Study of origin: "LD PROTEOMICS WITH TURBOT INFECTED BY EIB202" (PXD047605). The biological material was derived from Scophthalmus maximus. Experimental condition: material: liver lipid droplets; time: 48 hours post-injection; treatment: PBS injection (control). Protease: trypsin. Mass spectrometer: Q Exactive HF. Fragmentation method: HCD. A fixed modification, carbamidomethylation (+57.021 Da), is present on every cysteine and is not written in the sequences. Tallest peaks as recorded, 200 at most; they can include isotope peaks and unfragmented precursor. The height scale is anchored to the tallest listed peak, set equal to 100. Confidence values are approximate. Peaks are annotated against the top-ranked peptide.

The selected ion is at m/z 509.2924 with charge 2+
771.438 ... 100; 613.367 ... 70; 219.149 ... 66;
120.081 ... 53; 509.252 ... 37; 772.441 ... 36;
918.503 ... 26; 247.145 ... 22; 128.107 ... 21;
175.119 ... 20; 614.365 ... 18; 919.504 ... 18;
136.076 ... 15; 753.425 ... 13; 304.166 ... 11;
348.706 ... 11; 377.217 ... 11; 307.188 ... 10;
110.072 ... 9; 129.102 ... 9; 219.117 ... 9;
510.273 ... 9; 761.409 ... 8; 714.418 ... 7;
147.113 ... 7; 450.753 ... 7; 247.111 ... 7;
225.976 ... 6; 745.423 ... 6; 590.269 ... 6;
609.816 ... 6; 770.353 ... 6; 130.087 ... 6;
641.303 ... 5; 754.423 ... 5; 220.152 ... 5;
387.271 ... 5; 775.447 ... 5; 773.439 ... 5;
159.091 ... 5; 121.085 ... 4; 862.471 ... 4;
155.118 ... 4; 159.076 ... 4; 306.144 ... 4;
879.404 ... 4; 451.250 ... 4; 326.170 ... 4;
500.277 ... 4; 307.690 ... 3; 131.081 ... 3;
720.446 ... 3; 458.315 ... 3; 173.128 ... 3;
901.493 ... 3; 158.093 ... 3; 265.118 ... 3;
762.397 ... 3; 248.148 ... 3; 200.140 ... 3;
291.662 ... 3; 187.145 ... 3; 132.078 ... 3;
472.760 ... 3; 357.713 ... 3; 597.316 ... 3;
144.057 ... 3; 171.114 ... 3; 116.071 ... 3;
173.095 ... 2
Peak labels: 175.119 y1 | 387.271 y3 | 613.367 y5 | 307.188 y5++ | 714.418 y6 | 357.713 y6++ | 771.438 y7 | 918.503 y8 | 247.145 b2 | 304.166 b3 | 158.093 y1-NH3 | 348.706 y6-H2O++ | 753.425 y7-H2O | 377.217 y7-H2O++ | 450.753 y8-H2O++ | 219.149 a2 | 131.081 internal-GT-CO | 159.076 internal-GT | 306.144 internal-FGT | 326.170 internal-PEV | 120.081 imm(F) | 121.085 imm(F) isotope | 220.152 a2 isotope | 248.148 b2 isotope | 307.690 y5++ isotope | 451.250 y8-H2O++ isotope | 614.365 y5 isotope | 754.423 y7-H2O isotope | 772.441 y7 isotope | 773.439 y7 2nd isotope | 919.504 y8 isotope
Candidate peptides: {"VFGTPEVLR": "confident, 99%"}
Chemical formula: C47H76N12O13 | Calculated monoisotopic mass: 1016.5655 Da | Precursor error: +4.7 ppm | Intensity explained: 69% | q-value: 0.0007 | Observed mass: 1016.570 Da | Stretches of unproven order: P5-E6, V7-L8